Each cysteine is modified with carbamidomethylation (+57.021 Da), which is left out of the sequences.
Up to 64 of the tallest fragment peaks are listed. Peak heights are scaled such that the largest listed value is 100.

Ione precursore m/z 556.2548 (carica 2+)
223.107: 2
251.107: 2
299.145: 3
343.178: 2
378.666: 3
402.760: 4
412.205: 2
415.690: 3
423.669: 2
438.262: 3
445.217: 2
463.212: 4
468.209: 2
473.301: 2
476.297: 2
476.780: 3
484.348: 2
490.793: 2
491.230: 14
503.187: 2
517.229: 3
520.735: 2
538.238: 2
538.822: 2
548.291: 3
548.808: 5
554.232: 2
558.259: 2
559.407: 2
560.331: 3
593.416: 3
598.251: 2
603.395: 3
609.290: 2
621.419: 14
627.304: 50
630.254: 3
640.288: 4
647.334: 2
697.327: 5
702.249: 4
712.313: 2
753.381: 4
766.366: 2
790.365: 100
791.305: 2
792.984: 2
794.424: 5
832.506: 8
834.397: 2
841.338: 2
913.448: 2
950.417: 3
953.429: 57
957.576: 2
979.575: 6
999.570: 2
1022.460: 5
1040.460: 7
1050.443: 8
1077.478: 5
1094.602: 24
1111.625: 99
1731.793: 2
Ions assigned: 468.21 (y7-18^2+) | 520.74 (y8^2+) | 609.29 (y5-18) | 627.30 (y5) | 630.25 (b5-18) | 790.37 (y6) | 953.43 (y7) | 1022.46 (y8-18) | 1040.46 (y8)
Best match: ASYYYDTTK
Certainty: 0.95
Next best: -
Modifications: none
Theoretical neutral mass: 1110.4870 Da
Explained intensity: 43%
Backbone bonds with an ion: 4 of 8
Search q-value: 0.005
Residues the ladder does not order: Y5-K9

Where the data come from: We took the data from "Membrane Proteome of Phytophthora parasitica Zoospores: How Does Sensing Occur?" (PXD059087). Sample: Phytophthora nicotianae. The study asks which membrane proteins of Phytophthora parasitica zoospores could mediate environmental sensing, and whether they are polarized between flagella and cell body. Flagella and cell bodies were separated by vortexing, enriched for membrane proteins, gel-fractionated into bands and analysed by label-free LC-MS/MS in four biological replicates per fraction. Experimental condition: material: zoospore flagella membrane fraction; time: zoospore stage; medium: V8 liquid medium, then 2% water agar for 7 days, zoospores released in water; extract: membrane-enriched (Mem-PER), SDS-PAGE gel band in-gel tryptic digest. Digestion of the proteins employed trypsin. Acquired on timsTOF Pro.